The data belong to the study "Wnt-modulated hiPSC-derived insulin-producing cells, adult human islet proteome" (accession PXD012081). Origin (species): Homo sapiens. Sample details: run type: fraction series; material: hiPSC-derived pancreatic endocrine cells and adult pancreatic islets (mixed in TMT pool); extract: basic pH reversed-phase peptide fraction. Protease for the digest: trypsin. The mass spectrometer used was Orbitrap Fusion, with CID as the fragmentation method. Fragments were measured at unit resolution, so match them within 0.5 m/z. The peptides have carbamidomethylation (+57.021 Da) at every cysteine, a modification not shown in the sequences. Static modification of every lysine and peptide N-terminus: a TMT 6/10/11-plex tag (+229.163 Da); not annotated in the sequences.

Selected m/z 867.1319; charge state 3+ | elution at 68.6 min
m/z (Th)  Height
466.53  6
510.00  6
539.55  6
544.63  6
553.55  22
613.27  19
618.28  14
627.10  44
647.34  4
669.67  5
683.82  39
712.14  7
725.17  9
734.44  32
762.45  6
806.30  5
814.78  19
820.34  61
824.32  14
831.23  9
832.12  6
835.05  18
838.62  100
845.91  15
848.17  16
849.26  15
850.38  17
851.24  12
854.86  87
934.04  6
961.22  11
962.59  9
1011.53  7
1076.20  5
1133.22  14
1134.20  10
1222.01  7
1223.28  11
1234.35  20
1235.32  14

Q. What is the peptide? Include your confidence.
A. KQSESSFITGDINSSASLNR
Est. probability: 99%

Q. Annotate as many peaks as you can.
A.
647.34 → y6
848.17 → y8
961.22 → y9
1076.20 → y10
1133.22 → y11
1234.35 → y12
835.05 → y16(2+)
553.55 → b6(2+)
627.10 → b7(2+)
683.82 → b8(2+)
762.45 → b10(2+)
820.34 → b11(2+)
831.23 → y8-NH3
1011.53 → b15-H2O(2+)
832.12 → y8-NH3 M+1
1134.20 → y11 M+1
1235.32 → y12 M+1